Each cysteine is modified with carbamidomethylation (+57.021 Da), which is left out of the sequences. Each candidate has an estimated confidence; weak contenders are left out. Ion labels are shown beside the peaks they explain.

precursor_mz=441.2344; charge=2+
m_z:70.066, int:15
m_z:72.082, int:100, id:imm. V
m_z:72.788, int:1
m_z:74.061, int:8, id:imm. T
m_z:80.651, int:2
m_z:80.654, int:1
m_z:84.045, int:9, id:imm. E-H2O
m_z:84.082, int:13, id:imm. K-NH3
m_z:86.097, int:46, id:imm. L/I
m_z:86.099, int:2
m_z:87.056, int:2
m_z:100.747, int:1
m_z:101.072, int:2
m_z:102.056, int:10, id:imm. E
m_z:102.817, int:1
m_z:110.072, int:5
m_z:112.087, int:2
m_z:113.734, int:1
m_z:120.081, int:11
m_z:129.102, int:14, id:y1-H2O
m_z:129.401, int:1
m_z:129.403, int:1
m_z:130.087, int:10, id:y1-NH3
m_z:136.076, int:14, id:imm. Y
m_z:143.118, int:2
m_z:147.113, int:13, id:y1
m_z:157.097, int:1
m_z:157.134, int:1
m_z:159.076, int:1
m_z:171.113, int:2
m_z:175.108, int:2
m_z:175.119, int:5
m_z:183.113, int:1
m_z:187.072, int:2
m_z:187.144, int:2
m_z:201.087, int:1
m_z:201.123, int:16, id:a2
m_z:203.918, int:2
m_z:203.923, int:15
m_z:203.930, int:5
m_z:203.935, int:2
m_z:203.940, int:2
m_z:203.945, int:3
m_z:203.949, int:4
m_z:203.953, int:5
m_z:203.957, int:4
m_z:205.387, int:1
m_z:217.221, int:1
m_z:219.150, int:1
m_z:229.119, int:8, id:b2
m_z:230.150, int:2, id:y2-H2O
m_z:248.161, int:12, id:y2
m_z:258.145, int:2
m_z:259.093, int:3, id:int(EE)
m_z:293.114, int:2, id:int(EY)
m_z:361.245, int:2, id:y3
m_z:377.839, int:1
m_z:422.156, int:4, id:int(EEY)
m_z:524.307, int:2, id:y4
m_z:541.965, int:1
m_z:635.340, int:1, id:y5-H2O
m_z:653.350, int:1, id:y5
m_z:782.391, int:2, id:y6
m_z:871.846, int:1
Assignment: VEEYITK, 99%
Modifications: none; Formula: C40H64N8O14; Intensity explained: 71%; Bonds covered: 6 of 6; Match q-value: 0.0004

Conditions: Digestion: trypsin. Data were collected on Q Exactive.